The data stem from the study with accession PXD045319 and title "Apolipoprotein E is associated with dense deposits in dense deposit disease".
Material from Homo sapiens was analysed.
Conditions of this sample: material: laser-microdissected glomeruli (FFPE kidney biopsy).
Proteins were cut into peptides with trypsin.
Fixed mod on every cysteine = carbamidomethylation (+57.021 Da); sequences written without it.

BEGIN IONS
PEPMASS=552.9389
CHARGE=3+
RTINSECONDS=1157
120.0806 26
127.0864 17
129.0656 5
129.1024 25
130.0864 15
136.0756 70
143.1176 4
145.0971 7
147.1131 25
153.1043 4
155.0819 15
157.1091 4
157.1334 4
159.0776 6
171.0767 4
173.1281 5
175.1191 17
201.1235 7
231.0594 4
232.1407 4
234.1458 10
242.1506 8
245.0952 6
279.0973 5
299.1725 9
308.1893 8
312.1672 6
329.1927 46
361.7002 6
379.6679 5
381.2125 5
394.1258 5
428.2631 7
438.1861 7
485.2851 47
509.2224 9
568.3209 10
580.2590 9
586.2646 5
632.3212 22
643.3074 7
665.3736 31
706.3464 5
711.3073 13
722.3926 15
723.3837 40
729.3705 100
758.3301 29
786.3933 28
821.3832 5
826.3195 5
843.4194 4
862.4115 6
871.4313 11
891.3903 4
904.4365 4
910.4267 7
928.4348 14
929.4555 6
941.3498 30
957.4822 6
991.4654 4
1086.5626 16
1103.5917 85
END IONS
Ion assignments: y1 at 175.1191; y2 at 232.1407; y3 at 329.1927; y4 at 428.2631; y5 at 485.2851; y6 at 632.3212; y7 at 729.3705; y8 at 786.3933; b2 at 171.0767; b3 at 299.1725; b7 at 643.3074; b8 at 758.3301; b8++ at 379.6679; b9 at 871.4313; b10 at 928.4348; y1-H2O at 157.1091; y3-NH3 at 312.1672; y6-CH4SO at 568.3209; y7-CH4SO at 665.3736; y8-CH4SO at 722.3926; b10-H2O at 910.4267; a9 at 843.4194
ID: GP[Oxidation]KGETGDLGPM[Oxidation]GVPGR
P(correct): 65%
Observed mass: 1655.795 Da